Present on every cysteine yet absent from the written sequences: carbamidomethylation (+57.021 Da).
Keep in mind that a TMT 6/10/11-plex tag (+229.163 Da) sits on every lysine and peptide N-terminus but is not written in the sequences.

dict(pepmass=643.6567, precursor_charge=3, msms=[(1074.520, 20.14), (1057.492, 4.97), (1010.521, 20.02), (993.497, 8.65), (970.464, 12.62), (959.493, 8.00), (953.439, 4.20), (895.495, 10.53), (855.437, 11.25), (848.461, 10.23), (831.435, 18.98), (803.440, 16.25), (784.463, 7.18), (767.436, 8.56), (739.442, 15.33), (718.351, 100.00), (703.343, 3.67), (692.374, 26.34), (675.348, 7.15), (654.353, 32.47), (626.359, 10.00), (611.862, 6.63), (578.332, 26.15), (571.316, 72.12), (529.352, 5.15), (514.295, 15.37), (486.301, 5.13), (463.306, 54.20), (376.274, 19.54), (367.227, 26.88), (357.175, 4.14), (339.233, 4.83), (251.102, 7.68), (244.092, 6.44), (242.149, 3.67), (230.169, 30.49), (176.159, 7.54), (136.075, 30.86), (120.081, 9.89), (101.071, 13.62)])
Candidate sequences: {"HFGM[Oxidation]LQDYNDSK": "near certain, 99%"}
Cleavages seen: 11 of 11; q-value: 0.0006; Organism: Nematostella vectensis; Measured neutral mass: 1927.948 Da; Residues the ladder does not order: none
Peak assignments:
718.351	b4
571.316	b3
463.306	y2
654.353	b4-64
136.075	Imm-Y
230.169	tag ion
367.227	b1
692.374	y4
578.332	y3
1074.520	b7
1010.521	b7-64
376.274	y1
831.435	b5
803.440	a5
514.295	b2
101.071	Imm-Q
970.464	y6
855.437	y5
895.495	b6-64
120.081	Imm-F
767.436	b5-64
959.493	b6
675.348	y4-17
244.092	int. QD
486.301	a2
1057.492	b7-17
339.233	a1
953.439	y6-17
357.175	int. LQD
242.149	int. LQ

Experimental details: Sample from Nematostella vectensis. Recorded for this sample: material: decellularized mesoglea (extracellular matrix). Proteolytic enzyme: trypsin. Acquired on Q Exactive.